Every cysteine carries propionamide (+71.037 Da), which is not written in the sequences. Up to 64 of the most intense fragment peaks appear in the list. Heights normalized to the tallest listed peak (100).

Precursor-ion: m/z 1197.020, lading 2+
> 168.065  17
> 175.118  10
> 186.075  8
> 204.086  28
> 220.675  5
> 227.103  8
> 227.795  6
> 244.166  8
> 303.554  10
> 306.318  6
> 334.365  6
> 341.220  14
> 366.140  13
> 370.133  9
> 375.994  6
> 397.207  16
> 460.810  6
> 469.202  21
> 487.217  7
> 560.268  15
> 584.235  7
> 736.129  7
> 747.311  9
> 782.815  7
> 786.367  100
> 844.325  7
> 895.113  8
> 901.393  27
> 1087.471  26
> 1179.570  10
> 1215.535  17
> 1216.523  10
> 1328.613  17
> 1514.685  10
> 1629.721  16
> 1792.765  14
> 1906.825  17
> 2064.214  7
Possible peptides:
  EGSNVNYDWIQWDPEYSYK [secure, 99%]
Calculated mass: 2392.0284 Da
Share of listed intensity explained: 61%
Cleavages seen: 11 of 18
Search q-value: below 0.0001
Observed mass: 2392.025 Da
What each peak is: 227.10: internal PE, 370.13: b4-H2O, 397.21: y3, 469.20: b5-H2O, 487.22: b5, 560.27: y4, 584.24: b6-NH3, 786.37: y6, 901.39: y7, 1087.47: y8, 1215.54: y9, 1328.61: y10, 1514.69: y11, 1629.72: y12, 1792.77: y13, 1906.83: y14

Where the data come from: Organism of origin: Bos taurus. Recorded for this sample: strain: German Holstein; material: kidney cortex and medulla; medium: total mixed ration, 15% crude protein. Proteins were proteolysed with trypsin. The peptides were measured on Q Exactive HF.